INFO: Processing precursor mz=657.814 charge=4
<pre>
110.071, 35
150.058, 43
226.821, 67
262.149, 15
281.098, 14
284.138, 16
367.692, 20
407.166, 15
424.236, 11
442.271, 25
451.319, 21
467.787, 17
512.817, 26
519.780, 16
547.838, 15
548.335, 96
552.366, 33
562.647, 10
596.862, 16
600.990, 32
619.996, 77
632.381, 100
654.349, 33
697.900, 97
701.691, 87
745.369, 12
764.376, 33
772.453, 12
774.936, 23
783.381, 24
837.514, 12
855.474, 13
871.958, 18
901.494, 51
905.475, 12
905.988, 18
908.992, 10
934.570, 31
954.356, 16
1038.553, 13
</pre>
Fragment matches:
mz,ion
150.06,y1+
281.10,y2+
512.82,b4++
548.34,b5++
596.86,b6++
632.38,b7++
697.90,b8++
774.94,b10++
562.65,b11+++
600.99,b12+++
620.00,b13+++
701.69,b16+++
745.37,b17+++
764.38,b18+++
783.38,b19+++
407.17,int(PGHD)
110.07,immonium H
Best hit: [TMTpro]-K[TMTpro]ESAAPAMPGHDGMGGMGGMM (0.99)
Molecular formula: C96[13C]14H180N26[15N]4O33S5 | Explained intensity: 60% | Bonds covered: 14 of 20 | From protein: Chaperonin GroEL (groEL, Q6MRI1) | Location: 526-546 | Species: Bdellovibrio bacteriovorus | Order not fixed by the main ion series: K1-A4, P9-G10, M14-G16

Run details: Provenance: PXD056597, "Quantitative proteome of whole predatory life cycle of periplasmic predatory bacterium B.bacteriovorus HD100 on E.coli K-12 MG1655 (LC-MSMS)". Sampled organism(s): Bdellovibrio bacteriovorus HD100. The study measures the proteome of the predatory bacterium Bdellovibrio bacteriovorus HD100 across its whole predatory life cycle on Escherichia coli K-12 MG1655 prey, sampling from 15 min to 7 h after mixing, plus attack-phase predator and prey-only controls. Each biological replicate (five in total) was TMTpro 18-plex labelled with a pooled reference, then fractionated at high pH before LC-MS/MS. For digestion, trypsin was used. Acquisition instrument: Orbitrap Fusion Lumos.